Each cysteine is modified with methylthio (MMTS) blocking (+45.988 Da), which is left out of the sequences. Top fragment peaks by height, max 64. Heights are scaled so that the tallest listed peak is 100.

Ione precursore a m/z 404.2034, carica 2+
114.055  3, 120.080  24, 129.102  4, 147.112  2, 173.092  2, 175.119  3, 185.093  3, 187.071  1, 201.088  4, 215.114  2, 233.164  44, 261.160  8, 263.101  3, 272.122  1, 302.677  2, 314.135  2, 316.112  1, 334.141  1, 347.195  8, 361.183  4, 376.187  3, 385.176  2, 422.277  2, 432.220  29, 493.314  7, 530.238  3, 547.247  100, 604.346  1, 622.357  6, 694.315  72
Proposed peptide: IFDAEGR
Conf.: 99%
Molecular formula: C35H54N10O12
Calculated mass: 806.3923 Da
Share of listed intensity explained: 87%
Bond coverage: 5 of 6
Source protein: F-BAR domain-containing protein (HPBE_LOCUS9834, A0A3P7ZEG5)
Protein's organism: Heligmosomoides polygyrus
Matched peaks: 120.08 imm F | 173.09 int(AE-28) | 175.12 y1 | 187.07 int(DA) | 201.09 int(AE) | 215.11 y2-17 | 233.16 a2 | 261.16 b2 | 263.10 int(FD) | 316.11 int(DAE) | 334.14 int(FDA) | 361.18 y3 | 376.19 b3 | 432.22 y4 | 547.25 y5 | 694.32 y6

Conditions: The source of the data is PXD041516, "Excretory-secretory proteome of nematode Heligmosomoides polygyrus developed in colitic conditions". Organism: Heligmosomoides polygyrus bakeri. Conditions of this sample: material: excretory-secretory products; time: L4 stage (6 days post infection). Proteins were proteolysed with trypsin. The instrument used was LTQ Orbitrap Elite.